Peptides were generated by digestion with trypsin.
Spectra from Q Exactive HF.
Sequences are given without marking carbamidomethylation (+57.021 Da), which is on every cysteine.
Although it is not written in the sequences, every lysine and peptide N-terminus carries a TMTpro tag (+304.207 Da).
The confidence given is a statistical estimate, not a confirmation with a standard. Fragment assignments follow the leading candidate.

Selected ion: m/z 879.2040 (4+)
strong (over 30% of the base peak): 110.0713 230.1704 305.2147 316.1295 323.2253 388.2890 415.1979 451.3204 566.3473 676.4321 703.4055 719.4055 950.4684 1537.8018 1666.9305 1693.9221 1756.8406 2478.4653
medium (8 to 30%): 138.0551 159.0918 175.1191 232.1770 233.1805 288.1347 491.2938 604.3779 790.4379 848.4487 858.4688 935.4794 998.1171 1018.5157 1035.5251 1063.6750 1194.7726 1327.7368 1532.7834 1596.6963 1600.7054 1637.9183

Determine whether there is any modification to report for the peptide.
No, none to report.

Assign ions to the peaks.
110.0713 -> immonium H, 159.0918 -> immonium W, 305.2147 -> cleaved tag, 451.3204 -> y1, 491.2938 -> b1, 566.3473 -> y2, 604.3779 -> b2, 703.4055 -> y3, 719.4055 -> b3, 790.4379 -> y4, 848.4487 -> b4, 935.4794 -> b5, 950.4684 -> y5, 1018.5157 -> b6-H2O, 1666.9305 -> b9

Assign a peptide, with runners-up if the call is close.
WLDESTPTKPIDNNACLCSHDK
Reliability: high, 99%